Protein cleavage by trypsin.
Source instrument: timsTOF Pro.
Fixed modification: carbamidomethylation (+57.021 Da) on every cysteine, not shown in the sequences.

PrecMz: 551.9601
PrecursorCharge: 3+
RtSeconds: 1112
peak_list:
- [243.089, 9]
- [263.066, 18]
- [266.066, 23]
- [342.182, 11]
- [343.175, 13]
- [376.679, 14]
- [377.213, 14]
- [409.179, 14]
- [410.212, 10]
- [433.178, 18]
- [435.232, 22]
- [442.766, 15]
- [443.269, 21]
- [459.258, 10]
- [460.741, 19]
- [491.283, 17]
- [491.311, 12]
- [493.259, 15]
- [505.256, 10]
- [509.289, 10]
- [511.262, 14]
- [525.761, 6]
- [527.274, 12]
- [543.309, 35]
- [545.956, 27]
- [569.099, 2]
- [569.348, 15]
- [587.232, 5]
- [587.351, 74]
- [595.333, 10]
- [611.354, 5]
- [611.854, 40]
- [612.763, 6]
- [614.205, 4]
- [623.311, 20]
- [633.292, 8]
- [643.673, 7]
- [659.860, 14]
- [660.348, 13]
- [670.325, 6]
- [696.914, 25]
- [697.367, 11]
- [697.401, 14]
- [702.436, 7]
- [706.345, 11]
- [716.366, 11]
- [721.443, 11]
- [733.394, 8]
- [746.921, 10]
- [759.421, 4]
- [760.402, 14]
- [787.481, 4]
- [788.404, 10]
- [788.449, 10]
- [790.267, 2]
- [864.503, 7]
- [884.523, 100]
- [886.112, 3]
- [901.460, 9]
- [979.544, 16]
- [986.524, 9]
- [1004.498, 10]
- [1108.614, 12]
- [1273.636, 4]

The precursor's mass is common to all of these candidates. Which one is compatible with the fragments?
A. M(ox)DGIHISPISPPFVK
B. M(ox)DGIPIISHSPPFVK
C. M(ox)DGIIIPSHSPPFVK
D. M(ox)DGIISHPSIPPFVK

D
b and y ions that find a matching peak: 7 for A, 4 for B, 5 for C and 9 for D.

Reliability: 0.99
Ion assignments: {"y5": 587.35, "y7": 787.48, "y8": 884.52, "y8 2+": 442.77, "y10": 1108.61, "y11 2+": 611.35, "b2": 263.07, "b4": 433.18, "b6": 633.29, "b7-H2O 2+": 376.68, "p-H2O 3+": 545.96, "internal PPF": 342.18, "internal ISHP": 435.23}